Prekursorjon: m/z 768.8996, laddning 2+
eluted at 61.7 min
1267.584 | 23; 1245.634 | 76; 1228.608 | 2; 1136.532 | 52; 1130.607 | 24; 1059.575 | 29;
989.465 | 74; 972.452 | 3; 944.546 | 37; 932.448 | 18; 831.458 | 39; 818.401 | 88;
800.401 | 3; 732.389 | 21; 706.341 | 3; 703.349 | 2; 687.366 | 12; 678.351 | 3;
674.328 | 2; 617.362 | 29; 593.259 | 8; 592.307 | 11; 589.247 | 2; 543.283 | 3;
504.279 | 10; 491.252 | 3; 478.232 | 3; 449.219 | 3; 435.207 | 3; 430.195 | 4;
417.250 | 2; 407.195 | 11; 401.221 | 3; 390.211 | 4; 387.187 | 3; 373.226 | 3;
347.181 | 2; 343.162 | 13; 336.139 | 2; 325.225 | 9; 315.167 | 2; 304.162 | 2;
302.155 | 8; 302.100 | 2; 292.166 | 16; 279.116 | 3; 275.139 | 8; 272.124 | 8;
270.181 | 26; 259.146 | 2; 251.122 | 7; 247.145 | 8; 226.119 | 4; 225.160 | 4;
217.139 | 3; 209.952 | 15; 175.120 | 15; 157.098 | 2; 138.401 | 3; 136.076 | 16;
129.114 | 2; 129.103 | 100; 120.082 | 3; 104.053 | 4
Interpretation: YKDADIVDLSLER
Confidence: 0.99
Other contenders: -
Mods: none; Intensity explained: 41%; Bonds covered: 12 of 12; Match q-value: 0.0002; Neutral mass: 1535.785 Da
Explained peaks: 175.120: y1 +R | 304.162: y2 +E | 417.250: y3 +L | 504.279: y4 +S | 617.362: y5 +L | 732.389: y6 +D | 831.458: y7 +V | 944.546: y8 +I | 1059.575: y9 +D | 1130.607: y10 +A | 1245.634: y11 +D | 687.366: y12^2 +K | 292.166: b2 +YK | 407.195: b3 +D | 478.232: b4 +A | 593.259: b5 +D | 706.341: b6 +I | 1228.608: y11-NH3 | 275.139: b2-NH3 | 678.351: a6 | 302.100: int. DAD | 315.167: int. KDA | 430.195: int. KDAD | 129.114: imm(R) | 136.076: imm(Y)
Probable second peptide in the scan: VGIMFGNPETTTGGR, 2+, precursor 768.88. Ions: 157.098: b2 | 270.181: b3 | 390.211: y4 | 401.221: b4 | 592.307: y6 | 818.401: y8 | 932.448: y9 | 989.465: y10 | 1136.532: y11 | 1267.584: y12

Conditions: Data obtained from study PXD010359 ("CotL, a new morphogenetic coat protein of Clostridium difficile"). The origin of the sample is Clostridioides difficile 630. Sample conditions: strain: 630; material: spores; extract: total spore proteins, urea 8 M. Protease: trypsin. Acquisition: HCD on Q Exactive HF.